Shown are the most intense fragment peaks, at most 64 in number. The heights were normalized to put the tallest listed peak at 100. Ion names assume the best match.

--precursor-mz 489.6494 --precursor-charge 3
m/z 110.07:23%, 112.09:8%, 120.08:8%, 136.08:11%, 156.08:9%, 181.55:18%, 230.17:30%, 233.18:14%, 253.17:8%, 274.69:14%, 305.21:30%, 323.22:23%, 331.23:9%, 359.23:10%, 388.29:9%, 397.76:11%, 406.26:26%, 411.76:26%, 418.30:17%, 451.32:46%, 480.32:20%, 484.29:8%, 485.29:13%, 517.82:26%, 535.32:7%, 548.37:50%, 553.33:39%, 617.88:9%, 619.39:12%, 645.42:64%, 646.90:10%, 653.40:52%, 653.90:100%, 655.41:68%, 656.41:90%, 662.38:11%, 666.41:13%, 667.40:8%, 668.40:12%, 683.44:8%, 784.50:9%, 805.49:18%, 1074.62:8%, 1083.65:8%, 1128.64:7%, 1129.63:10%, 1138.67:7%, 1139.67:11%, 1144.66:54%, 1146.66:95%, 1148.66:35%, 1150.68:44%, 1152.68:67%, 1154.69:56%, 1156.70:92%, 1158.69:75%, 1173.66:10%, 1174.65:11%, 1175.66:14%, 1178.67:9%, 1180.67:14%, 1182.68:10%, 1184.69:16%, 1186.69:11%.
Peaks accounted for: y3 at 645.42; y2 at 548.37; y1 at 451.32; b2 at 553.33; intact tag at 305.21; b4^2 at 411.76; b1 at 406.26; y3^2 at 323.22; b4-NH3 at 805.49; y2^2 at 274.69; b3 at 666.41; y4-NH3 at 784.50; imm. R-NH3 at 112.09; imm. F at 120.08; b2-H2O at 535.32
Likeliest peptide: (+304.21)-TFLRPPK(+304.21), probability 99%
PTMs: a TMTpro tag on the N-terminus and a TMTpro tag on K7
Chemical formula: C57[13C]14H117N13[15N]4O15
Theoretical neutral mass: 1465.9266 Da
Precursor error: -0.2 ppm
Bond coverage: 6 of 6
Source protein: DnaJ homolog subfamily C member 8 (Dnajc8, Q6NZB0)
Order taken from the database: none

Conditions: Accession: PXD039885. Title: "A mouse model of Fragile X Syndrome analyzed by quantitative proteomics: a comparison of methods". The sample comes from Mus musculus. Recorded for this sample: material: cerebellum; tmt mix: wild type and Fmr1 knockout. The proteins were cleaved with trypsin. Note that the data were acquired on Orbitrap Eclipse with HCD fragmentation.